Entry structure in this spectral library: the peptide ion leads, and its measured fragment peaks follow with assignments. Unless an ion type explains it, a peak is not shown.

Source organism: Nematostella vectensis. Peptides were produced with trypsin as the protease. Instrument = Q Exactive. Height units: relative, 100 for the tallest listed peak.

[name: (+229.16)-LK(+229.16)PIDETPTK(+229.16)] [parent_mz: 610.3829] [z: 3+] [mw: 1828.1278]
102.055   2 imm(E)
171.112   2 int(TP-CO)
183.148   3 int(PI-CO)
199.107   2 int(TP)
211.143   2 int(PI)
230.169   68 cleaved tag
315.258   7 a(1)
326.170   2 int(PID)
338.213   2 y(4)++
343.253   15 b(1)
376.274   23 y(1)
459.310   2 y(2)-H2O
477.320   14 y(2)
556.363   2 y(3)-H2O
574.373   81 y(3)
672.514   21 a(2)
675.421   17 y(4)
683.426   4 int(K(+229.16)PID)
700.509   45 b(2)
786.451   6 y(5)-H2O
797.559   2 b(3)
882.650   16 a(4)
910.645   13 b(4)
919.488   10 y(6)
1025.672   100 b(5)
1032.575   2 y(7)
1111.619   2 y(8)-H2O
1126.719   10 a(6)
1129.626   20 y(8)
1154.714   42 b(6)
1227.765   19 a(7)
1237.748   6 b(7)-H2O
1255.759   27 b(7)
1453.860   3 b(9)
1486.881   13 y(9)
$$$$
Confidence: 99%

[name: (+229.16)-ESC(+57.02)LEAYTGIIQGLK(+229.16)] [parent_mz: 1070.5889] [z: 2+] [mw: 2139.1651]
101.071   2 imm(Q)
136.075   9 imm(Y)
186.086   2 int(QG)
230.169   100 cleaved tag
242.149   3 int(IQ)
248.068   2 int(SC(+57.02))
272.159   2 int(TGI)
299.170   4 int(IQG)
314.169   2 int(LEA)
331.216   17 a(1)
359.211   41 b(1)
376.274   69 y(1)
403.163   1 int(C(+57.02)LE)
418.248   6 a(2)
446.243   18 b(2)
489.357   15 y(2)
546.379   52 y(3)
578.278   14 a(3)
588.264   2 b(3)-H2O
606.273   33 b(3)
656.426   4 y(4)-H2O
657.410   11 y(4)-NH3
674.437   35 y(4)
691.362   13 a(4)
719.356   20 b(4)
787.520   27 y(5)
820.403   13 a(5)
830.389   2 b(5)-H2O
848.398   55 b(5)
891.439   6 a(6)
900.609   5 y(6)
901.425   1 b(6)-H2O
919.435   45 b(6)
957.625   18 y(7)
1054.503   6 a(7)
1058.672   17 y(8)
1061.582   2 p-H2O++
1082.498   24 b(7)
1165.537   4 b(8)-H2O
1183.545   11 b(8)
1221.734   12 y(9)
1222.555   7 b(9)-H2O
1240.567   18 b(9)
1292.772   11 y(10)
1325.655   4 a(10)
1353.650   15 b(10)
1421.814   7 y(11)
1466.735   7 b(11)
1594.793   2 b(12)
1651.817   1 b(13)
1764.898   1 b(14)
1781.947   2 y(14)
$$$$
Confidence: 99%

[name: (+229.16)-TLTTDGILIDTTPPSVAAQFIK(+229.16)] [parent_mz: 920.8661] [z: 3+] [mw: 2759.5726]
101.071   4 imm(Q)
120.080   8 imm(F)
143.117   2 int(GI-CO)
157.096   3 int(PS-CO)
167.081   3 int(PS-H2O)
167.117   2 int(PP-CO)
171.112   2 int(GI)
185.091   16 int(PS)
195.112   4 int(PP)
199.070   3 int(TD-H2O)
199.107   2 int(TP)
199.179   8 int(IL-CO)
217.081   4 int(TD)
227.174   5 int(IL)
229.117   4 int(ID)
230.169   27 cleaved tag
264.133   3 int(PPS-H2O)
266.149   4 int(PSV-H2O)
282.143   8 int(PPS)
284.159   3 int(PSV)
331.217   5 b(1)
342.201   4 int(LID)
355.197   3 int(PSVA)
376.274   34 y(1)
381.212   11 int(PPSV)
418.208   2 int(AAQF)
444.299   6 b(2)
452.246   9 int(PPSVA)
489.357   20 y(2)
523.285   3 int(PPSVAA)
545.347   5 b(3)
554.293   2 int(PSVAAQ)
636.425   20 y(3)
646.394   5 b(4)
747.459   3 y(4)-NH3
761.421   21 b(5)
764.482   14 y(4)
818.442   52 b(6)
835.519   16 y(5)
903.531   10 a(7)
906.557   16 y(6)
931.525   74 b(7)
1005.627   3 y(7)
1044.609   46 b(8)
1092.657   6 y(8)
1157.693   10 b(9)
1189.709   20 y(9)
1268.748   3 y(10)-H2O
1272.719   11 b(10)
1286.761   100 y(10)
1355.760   3 b(11)-H2O
1373.769   2 b(11)
1456.806   7 b(12)-H2O
1474.814   3 b(12)
$$$$
Confidence: 99%

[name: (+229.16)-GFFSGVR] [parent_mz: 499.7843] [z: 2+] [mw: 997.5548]
112.087   14 imm(R-NH3)
120.081   24 imm(F)
157.107   3 y(1)-H2O
158.092   34 y(1)-NH3
175.118   100 y(1)
230.169   65 cleaved tag
244.128   2 int(SGV)
257.160   9 y(2)-NH3
259.196   4 a(1)
274.185   3 y(2)
287.190   11 b(1)
314.181   6 y(3)-NH3
331.206   5 y(3)
401.213   6 y(4)-NH3
406.264   10 a(2)
418.239   7 y(4)
434.258   30 b(2)
490.778   12 p-H2O++
548.282   3 y(5)-NH3
553.332   8 a(3)
565.308   7 y(5)
581.326   20 b(3)
640.363   7 a(4)
650.352   4 b(4)-H2O
668.357   23 b(4)
697.385   9 a(5)
707.368   8 b(5)-H2O
712.374   6 y(6)
725.379   86 b(5)
796.452   18 a(6)
824.447   7 b(6)
$$$$
Confidence: 99%

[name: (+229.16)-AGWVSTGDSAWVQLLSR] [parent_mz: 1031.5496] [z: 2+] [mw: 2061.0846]
101.071   6 imm(Q)
112.087   5 imm(R-NH3)
157.108   3 y(1)-H2O
158.092   6 y(1)-NH3
159.091   33 imm(W)
175.119   34 y(1)
214.155   3 int(QL-CO)
228.134   8 int(VQ)
230.170   100 cleaved tag
242.149   3 int(QL)
244.108   3 int(GW)
245.124   7 y(2)-NH3
262.150   6 y(2)
273.212   22 a(1)
301.207   29 b(1)
330.233   4 a(2)
341.217   4 int(VQL)
345.155   2 int(SAW)
355.234   2 int(QLL)
358.208   3 y(3)-NH3
358.228   30 b(2)
375.233   4 y(3)
414.213   3 int(WVQ)
488.319   6 y(4)
516.312   33 a(3)
544.307   53 b(3)
599.352   2 y(5)-NH3
615.380   11 a(4)
643.375   32 b(4)
715.444   7 y(6)
730.406   12 b(5)
813.445   2 b(6)-H2O
831.454   5 b(6)
888.474   3 b(7)
901.524   5 y(7)
972.562   4 y(8)
1003.502   29 b(8)
1059.592   49 y(9)
1090.534   8 b(9)
1133.578   4 a(10)
1143.554   3 b(10)-H2O
1161.572   27 b(10)
1174.616   4 y(10)
1231.641   13 y(11)
1319.659   4 a(11)
1332.686   11 y(12)
1347.650   12 b(11)
1401.712   4 y(13)-H2O
1419.720   41 y(13)
1446.717   7 b(12)
1518.791   21 y(14)
1574.778   5 b(13)
1704.866   7 y(15)
1761.883   18 y(16)
$$$$
Confidence: 99%